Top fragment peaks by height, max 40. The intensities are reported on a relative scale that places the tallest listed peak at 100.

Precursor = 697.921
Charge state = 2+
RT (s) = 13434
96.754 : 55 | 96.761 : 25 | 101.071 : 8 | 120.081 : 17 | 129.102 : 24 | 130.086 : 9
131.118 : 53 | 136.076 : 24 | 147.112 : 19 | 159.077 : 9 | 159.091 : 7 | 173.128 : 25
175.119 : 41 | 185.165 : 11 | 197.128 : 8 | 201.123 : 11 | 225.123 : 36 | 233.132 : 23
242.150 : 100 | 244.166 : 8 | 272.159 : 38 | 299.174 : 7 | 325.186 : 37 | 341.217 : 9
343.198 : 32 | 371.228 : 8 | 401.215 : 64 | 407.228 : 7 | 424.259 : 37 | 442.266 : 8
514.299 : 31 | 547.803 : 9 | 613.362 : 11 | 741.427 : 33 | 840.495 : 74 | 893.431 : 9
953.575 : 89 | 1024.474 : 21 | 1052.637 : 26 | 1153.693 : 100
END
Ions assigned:
101.07,imm. Q
173.13,internal TV-CO
175.12,y1
201.12,internal TV
225.12,b2-NH3
242.15,b2
325.19,b3-H2O
341.22,internal IVQ
343.20,b3
401.22,y3
424.26,b4-H2O
442.27,b4
514.30,y4
613.36,y5
741.43,y6
840.50,y7
953.58,y8
1052.64,y9
1153.69,y10
Putative peptide: IQTVIVQVLPER
Reliability: 0.99
Other possibilities: nothing close
Modified residues: none
Calculated mass: 1393.8293 Da
Explained intensity: 66%
Backbone bonds with an ion: 9 of 11
Protein match: Uncharacterized protein (TRIADDRAFT_54292, B3RRM3)
Protein positions: 21-32
Observed mass: 1393.827 Da

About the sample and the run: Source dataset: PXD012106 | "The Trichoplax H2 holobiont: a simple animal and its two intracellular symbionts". Sample: Trichoplax sp. H2. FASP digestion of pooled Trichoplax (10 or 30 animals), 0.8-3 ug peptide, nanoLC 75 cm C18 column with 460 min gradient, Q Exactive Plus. Experimental condition: material: whole animals. The peptides result from digestion with trypsin. Ion dissociation was performed by HCD.